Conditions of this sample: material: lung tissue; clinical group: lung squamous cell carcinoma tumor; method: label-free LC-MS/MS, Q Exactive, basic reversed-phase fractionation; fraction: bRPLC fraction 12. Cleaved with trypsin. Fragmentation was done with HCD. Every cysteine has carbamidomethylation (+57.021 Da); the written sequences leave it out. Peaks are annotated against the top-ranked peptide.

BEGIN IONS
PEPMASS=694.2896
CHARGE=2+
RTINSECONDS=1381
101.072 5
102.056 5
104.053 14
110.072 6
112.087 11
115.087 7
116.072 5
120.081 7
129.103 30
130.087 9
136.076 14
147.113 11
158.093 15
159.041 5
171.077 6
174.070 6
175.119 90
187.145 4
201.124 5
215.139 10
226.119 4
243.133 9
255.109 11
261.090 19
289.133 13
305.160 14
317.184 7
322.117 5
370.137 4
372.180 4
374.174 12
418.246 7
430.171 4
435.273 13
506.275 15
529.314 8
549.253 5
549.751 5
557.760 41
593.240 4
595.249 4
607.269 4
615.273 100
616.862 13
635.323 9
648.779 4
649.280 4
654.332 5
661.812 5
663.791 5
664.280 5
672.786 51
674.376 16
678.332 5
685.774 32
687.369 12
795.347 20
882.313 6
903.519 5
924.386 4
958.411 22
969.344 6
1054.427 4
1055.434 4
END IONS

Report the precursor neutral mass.
Applying (m/z − 1.00728) × 2 yields 1386.565 Da.

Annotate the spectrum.
175.119 (y1 +R), 506.275 (y4 +SIM), 635.323 (y5 +E), 795.347 (y6 +C), 958.411 (y7 +Y), 557.760 (y8++ +R), 615.273 (y9++ +D), 159.041 (b1 +(carb)-D), 430.171 (b3 +DR), 593.240 (b4 +Y), 882.313 (b6 +CE), 969.344 (b7 +S), 158.093 (y1-NH3), 289.133 (y2-NH3), 549.253 (y8-NH3++), 685.774 (parent-NH3++), 201.124 (internal SI), 102.056 (immonium E), 104.053 (immonium M), 112.087 (immonium R-NH3), 136.076 (immonium Y), 549.751 (y8-NH3++ iso1)

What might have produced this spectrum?
(carb)-DDRYCESIMR - confident, 99%

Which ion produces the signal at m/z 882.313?
At m/z 882.313 the ion is b6, which denotes the first 6 residues (DDRYCE), charge 1+.